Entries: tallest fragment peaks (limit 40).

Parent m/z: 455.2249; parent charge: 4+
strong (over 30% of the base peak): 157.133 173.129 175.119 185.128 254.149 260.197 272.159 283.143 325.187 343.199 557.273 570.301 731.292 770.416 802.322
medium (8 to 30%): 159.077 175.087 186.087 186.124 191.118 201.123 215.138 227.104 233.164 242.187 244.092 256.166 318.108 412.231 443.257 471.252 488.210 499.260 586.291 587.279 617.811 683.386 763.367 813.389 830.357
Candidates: {"VSREDQDAFSLASHQK": 0.90}
Modifications: none
Chemical formula: C76H120N24O28
Intensity explained: 17%
Bonds covered: 7 of 15
Protein: acetyl-CoA C-acyltransferase (fadA, Q1LRF3)
Protein's organism: Cupriavidus metallidurans
Neutral mass: 1816.870 Da
Residues the ladder does not order: V1-D5, Q6-D7, A8-F9, H14-K16
Fragment assignments: 412.23 (y3), 499.26 (y4), 570.30 (y5), 587.28 (b5), 683.39 (y6), 770.42 (y7), 830.36 (b7)

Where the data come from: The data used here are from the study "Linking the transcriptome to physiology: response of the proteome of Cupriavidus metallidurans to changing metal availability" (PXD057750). Sample species: Cupriavidus metallidurans CH34. Experimental condition: medium: Tris-buffered mineral salt medium with sodium gluconate. The digestion used trypsin. Note that the data were acquired on Orbitrap Exploris 480 with HCD fragmentation.